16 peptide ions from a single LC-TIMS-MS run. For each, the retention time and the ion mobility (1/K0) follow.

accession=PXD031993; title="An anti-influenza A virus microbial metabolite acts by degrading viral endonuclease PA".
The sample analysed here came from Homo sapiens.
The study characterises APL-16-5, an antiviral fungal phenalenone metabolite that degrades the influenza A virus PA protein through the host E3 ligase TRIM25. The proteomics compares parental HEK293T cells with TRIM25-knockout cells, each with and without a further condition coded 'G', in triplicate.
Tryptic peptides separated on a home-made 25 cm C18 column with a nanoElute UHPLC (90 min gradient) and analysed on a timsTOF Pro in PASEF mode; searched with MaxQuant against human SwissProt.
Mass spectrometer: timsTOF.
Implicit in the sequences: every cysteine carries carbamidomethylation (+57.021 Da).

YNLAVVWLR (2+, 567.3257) RT 70.6 min; 1/K0 = 0.898
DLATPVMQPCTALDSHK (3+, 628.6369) RT 43.9 min; 1/K0 = 0.837
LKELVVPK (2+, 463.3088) RT 21.2 min; 1/K0 = 0.840
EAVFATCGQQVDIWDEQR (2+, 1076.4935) RT 57.8 min; 1/K0 = 1.202
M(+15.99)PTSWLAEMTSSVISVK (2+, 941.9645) RT 83.1 min; 1/K0 = 1.154
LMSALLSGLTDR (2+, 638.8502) RT 65.5 min; 1/K0 = 0.964
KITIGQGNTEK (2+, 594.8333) RT 8.6 min; 1/K0 = 0.942
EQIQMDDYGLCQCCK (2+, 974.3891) RT 38.5 min; 1/K0 = 1.136
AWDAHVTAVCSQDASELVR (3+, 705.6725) RT 44.4 min; 1/K0 = 0.910
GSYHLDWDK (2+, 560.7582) RT 26.7 min; 1/K0 = 0.886
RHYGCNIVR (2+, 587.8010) RT 7.3 min; 1/K0 = 0.917
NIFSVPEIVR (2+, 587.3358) RT 64.8 min; 1/K0 = 0.915
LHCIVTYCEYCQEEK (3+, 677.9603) RT 30.1 min; 1/K0 = 0.885
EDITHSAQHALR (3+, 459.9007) RT 12.8 min; 1/K0 = 0.797
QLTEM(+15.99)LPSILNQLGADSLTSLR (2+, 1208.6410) RT 85.7 min; 1/K0 = 1.304
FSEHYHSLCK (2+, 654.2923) RT 9.3 min; 1/K0 = 0.971